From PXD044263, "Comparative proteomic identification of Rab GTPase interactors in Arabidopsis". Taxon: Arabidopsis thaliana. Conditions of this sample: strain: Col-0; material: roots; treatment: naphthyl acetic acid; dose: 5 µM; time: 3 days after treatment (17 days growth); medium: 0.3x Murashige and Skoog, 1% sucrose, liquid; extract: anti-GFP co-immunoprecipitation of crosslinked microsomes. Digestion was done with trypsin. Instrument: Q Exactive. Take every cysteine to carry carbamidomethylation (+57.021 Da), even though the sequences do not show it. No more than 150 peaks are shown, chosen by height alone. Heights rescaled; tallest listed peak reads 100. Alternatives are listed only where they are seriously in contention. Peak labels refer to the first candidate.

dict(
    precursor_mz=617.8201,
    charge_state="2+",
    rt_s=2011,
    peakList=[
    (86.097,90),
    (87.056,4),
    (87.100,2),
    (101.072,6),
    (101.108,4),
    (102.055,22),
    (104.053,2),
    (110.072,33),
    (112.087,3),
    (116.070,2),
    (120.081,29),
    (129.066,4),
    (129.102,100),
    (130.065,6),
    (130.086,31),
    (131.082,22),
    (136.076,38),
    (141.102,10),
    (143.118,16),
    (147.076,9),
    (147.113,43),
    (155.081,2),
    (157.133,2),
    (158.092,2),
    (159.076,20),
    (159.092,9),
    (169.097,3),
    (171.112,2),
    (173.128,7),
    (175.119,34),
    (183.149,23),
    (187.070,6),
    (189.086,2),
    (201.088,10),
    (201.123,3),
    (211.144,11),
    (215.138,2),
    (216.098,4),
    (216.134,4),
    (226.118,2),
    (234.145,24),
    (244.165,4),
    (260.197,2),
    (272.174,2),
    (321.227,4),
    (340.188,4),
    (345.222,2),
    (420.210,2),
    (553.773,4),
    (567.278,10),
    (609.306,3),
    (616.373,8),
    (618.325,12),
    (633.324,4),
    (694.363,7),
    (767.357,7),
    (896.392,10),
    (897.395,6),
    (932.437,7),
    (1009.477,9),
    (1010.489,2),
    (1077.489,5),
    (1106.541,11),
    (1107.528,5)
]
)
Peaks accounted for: 147.113 = y1 +K, 234.145 = y2 +S, 420.210 = y4 +GE, 567.278 = y5 +F, 767.357 = y7 +AE, 896.392 = y8 +E, 1009.477 = y9 +I, 1106.541 = y10 +P, 553.773 = y10(2+), 129.102 = y1-18, 130.086 = y1-17, 216.134 = y2-18, 321.227 = b3-18, 101.108 = a1, 609.306 = precursor-17(2+), 340.188 = internal PIE, 86.097 = immonium L/I, 102.055 = immonium E, 120.081 = immonium F, 87.100 = immonium L/I isotope, 897.395 = y8 isotope, 1010.489 = y9 isotope
Top hit: KPIEAEFGESK
Match probability: 0.99
Mods: none
Calculated mass: 1233.6241 Da
Mass error: +1.2 ppm
Intensity explained: 54%
Stretches of unproven order: A5-E6, G8-E9